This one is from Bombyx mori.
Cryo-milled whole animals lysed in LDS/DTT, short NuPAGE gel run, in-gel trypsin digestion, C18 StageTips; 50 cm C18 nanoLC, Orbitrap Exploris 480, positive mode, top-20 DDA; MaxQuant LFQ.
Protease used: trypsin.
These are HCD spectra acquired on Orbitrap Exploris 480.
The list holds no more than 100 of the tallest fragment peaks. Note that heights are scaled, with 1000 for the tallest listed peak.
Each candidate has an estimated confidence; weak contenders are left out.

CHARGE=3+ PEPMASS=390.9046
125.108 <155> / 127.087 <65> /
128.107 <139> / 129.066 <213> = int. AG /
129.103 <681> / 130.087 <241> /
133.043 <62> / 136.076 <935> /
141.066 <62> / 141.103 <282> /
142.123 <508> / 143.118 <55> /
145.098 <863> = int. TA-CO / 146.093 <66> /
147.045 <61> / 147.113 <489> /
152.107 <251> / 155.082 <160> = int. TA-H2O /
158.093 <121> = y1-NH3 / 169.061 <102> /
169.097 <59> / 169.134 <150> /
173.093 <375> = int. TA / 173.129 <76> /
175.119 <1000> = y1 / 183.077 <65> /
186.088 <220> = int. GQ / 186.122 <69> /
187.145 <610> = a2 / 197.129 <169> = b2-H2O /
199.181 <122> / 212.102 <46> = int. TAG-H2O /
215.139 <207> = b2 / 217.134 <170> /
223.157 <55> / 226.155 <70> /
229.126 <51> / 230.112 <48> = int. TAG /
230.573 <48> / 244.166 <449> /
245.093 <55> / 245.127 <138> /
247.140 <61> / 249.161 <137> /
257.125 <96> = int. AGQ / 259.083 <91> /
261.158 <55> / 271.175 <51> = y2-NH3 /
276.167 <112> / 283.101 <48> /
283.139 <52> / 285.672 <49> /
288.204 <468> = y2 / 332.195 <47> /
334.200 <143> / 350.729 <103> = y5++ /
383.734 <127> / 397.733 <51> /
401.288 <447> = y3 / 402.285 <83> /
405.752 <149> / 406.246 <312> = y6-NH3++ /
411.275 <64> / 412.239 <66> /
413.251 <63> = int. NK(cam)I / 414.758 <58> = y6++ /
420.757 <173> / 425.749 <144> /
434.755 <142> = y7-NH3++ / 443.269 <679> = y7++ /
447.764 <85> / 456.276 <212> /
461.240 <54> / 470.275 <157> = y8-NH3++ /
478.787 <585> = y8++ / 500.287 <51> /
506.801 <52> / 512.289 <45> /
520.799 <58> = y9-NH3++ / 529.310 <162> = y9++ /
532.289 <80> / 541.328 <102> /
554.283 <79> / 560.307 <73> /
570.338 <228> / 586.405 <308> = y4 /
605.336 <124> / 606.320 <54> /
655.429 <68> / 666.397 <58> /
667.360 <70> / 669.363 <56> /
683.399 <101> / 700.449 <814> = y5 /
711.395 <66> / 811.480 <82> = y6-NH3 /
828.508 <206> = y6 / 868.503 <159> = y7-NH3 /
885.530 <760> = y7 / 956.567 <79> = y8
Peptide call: LTAGQNK(cam)IIR [fairly confident]
Mods: carbamidomethylation on K7; Intensity explained: 52%; Backbone bonds with an ion: 9 of 9; Neutral mass: 1169.692 Da